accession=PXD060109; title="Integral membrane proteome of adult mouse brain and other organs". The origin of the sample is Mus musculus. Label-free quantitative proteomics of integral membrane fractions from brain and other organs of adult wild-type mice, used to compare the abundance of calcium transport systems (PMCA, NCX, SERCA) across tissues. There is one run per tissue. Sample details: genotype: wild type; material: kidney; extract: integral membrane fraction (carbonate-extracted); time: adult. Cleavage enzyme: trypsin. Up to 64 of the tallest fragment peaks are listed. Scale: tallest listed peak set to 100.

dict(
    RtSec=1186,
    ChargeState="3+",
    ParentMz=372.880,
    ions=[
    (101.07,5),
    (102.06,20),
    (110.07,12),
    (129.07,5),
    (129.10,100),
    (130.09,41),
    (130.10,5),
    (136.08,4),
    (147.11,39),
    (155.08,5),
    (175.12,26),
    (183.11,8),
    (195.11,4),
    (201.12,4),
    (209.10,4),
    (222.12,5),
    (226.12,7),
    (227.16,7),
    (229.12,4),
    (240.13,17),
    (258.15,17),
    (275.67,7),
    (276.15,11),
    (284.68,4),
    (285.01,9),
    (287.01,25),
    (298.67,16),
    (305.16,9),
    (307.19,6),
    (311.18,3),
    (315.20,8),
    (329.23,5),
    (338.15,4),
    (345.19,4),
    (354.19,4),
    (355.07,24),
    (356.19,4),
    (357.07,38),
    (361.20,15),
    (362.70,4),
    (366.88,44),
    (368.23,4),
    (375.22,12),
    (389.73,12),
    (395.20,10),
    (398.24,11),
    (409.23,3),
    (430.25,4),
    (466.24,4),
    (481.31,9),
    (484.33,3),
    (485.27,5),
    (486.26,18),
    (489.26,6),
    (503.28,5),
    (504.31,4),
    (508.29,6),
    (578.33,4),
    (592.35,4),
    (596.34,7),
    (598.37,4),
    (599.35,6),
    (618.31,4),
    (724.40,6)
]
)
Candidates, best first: {"EKKLDQVEK": "99%"}
Modified residues: none | Molecular formula: C48H85N13O17 | Share of listed intensity explained: 53% | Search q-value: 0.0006 | Protein: ATP synthase peripheral stalk subunit OSCP, mitochondrial (Atp5po, Q9DB20) | Residues: 52-60 | Protein's organism: Mus musculus | Measured neutral mass: 1115.618 Da | Stretches of unproven order: E1-K2, K3-L4
Marked peaks: 101.07 [Q immonium]; 102.06 [a(1)]; 129.10 [y(1)-H2O]; 130.09 [y(1)-NH3]; 130.10 [y(1)-H2O isotope]; 147.11 [y(1)]; 240.13 [b(2)-H2O]; 258.15 [b(2)]; 276.15 [y(2)]; 298.67 [b(5)-H2O 2+]; 366.88 [p-H2O 3+]; 368.23 [b(3)-H2O]; 375.22 [y(3)]; 430.25 [y(7) 2+]; 481.31 [b(4)-H2O]; 485.27 [y(4)-H2O]; 486.26 [y(4)-NH3]; 503.28 [y(4)]; 596.34 [b(5)-H2O]; 618.31 [y(5)]; 724.40 [b(6)-H2O]